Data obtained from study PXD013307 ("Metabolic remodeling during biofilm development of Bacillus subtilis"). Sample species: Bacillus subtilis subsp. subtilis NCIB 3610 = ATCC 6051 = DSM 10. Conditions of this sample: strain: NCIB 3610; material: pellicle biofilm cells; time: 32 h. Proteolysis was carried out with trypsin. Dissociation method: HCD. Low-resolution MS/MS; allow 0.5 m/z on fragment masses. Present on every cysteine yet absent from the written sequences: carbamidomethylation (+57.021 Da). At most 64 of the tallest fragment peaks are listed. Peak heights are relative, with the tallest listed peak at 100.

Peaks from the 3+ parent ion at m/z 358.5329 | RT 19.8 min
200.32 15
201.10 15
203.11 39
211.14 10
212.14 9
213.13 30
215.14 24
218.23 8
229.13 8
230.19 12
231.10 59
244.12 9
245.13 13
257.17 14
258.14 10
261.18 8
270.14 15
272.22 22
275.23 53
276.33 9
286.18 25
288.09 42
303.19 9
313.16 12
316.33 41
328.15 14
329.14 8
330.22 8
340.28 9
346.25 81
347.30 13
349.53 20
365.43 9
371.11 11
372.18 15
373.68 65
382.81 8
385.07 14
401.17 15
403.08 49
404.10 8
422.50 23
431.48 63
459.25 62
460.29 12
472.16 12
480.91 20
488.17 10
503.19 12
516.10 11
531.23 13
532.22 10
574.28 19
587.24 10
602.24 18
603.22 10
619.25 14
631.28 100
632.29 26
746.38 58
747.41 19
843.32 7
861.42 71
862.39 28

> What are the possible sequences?
LVDDGDIAKK
Assignment confidence: 99%

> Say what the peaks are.
213.13 [b2] | 230.19 [y4^2] | 257.17 [y2-H2O] | 275.23 [y2] | 288.09 [y5^2 or y8^3] | 316.33 [y6^2] | 328.15 [b3] | 346.25 [y3] | 373.68 [y7^2] | 431.48 [y8^2] | 459.25 [y4] | 460.29 [y4 iso1] | 480.91 [y9^2] | 574.28 [y5] | 631.28 [y6] | 632.29 [y6 iso1] | 746.38 [y7] | 747.41 [y7 iso1] | 843.32 [y8-H2O] | 861.42 [y8] | 862.39 [y8 iso1]